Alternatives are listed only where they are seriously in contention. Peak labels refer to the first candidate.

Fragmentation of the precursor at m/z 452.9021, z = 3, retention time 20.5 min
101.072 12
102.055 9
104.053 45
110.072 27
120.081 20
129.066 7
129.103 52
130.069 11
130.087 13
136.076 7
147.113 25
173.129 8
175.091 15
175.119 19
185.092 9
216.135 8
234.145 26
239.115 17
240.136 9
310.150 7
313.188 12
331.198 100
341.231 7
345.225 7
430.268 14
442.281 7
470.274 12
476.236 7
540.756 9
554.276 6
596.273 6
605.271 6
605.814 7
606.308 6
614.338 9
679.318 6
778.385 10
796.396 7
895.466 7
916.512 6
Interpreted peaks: 147.113 is y1 +K | 234.145 is y2 +S | 331.198 is y3 +P | 430.268 is y4 +V | 916.512 is y9 | 129.103 is y1-18 | 130.087 is y1-17 | 216.135 is y2-18 | 313.188 is y3-18 | 175.091 is a2 | 185.092 is int. PS | 239.115 is int. TH | 310.150 is int. ATH | 101.072 is Q immonium | 104.053 is M immonium | 110.072 is H immonium
Call: MATHTQGTVVPSK
Match confidence: 90%
Calculated monoisotopic mass: 1355.6867 Da
Precursor error: -1.7 ppm
Stretches of unproven order: M1-H4, T5-V9

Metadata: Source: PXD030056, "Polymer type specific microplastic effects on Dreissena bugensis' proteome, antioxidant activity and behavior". Sample origin: Dreissena rostriformis bugensis. Recorded for this sample: material: digestive gland. Digestion enzyme: trypsin. Recorded on Q Exactive HF-X.